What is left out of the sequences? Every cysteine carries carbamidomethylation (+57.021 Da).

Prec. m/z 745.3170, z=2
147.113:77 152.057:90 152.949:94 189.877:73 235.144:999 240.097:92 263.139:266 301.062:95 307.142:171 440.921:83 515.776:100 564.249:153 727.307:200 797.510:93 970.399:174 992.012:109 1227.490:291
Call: VYEQNEYEQCK
Match confidence: 99%
Molecular formula: C63H92N16O24S
Mass error: +0.2 ppm
Explained intensity: 74%
Cleavages seen: 6 of 10
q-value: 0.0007
Stretches of unproven order: V1-Y2, E3-Q4, N5-E6, E8-Q9
Identified fragments: 147.113 y1; 307.142 y2; 564.249 y4; 727.307 y5; 970.399 y7; 1227.490 y9; 263.139 b2; 235.144 a2

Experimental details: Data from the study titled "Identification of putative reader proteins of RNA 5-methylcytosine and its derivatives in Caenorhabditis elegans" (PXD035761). Sample from Caenorhabditis elegans. Sample details: material: whole worm lysate, RNA bait pulldown; time: gravid adult; medium: NGM plates with E. coli HB101. Proteolysis was carried out with trypsin. Instrument used: Q Exactive. Charge deconvolution was applied to those fragments whose charge was readable.